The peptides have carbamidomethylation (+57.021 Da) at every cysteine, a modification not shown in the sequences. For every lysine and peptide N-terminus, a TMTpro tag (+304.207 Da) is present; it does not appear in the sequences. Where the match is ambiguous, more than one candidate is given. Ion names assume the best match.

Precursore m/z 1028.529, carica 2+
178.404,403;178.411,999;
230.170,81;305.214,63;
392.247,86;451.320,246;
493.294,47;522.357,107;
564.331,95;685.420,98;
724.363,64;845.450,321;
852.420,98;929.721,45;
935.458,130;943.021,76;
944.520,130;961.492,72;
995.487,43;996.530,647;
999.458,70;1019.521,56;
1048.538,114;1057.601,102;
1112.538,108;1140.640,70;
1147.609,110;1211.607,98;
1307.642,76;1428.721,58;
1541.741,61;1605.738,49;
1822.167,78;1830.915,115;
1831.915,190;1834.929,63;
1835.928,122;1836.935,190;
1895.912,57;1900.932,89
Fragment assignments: {"y1": 451.320, "y2": 522.357, "y3": 685.420, "y4": 845.450, "y5": 944.520, "y6": 1057.601, "b1": 392.247, "b2": 493.294, "b3": 564.331, "b4": 724.363, "b5": 852.420, "b6": 999.458, "b7": 1112.538, "b8": 1211.607, "b11": 1605.738, "y7-CH4SO": 1140.640, "y9-CH4SO": 1428.721, "b6-CH4SO": 935.458, "b7-CH4SO": 1048.538, "b8-CH4SO": 1147.609, "b9-CH4SO": 1307.642, "b11-CH4SO": 1541.741, "precursor-CH4SO^2+": 996.530, "precursor-H2O^2+": 1019.521, "cleaved tag": 305.214}
Interpretation: STACQM[+15.9949]LVCYAK (prob. 99%)
Mods: oxidation on M6 | Chemical formula: C75[13C]14H148N18[15N]4O26S3 | Calculated monoisotopic mass: 2055.0448 Da | Protein match: Importin-5 (IPO5, O00410) | Residues: 679-690 | Protein's organism: Homo sapiens | Order not fixed by the main ion series: none

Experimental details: Species sampled: Homo sapiens. Peptides were produced with trypsin as the protease. Instrument = Orbitrap Fusion Lumos; fragmentation = HCD.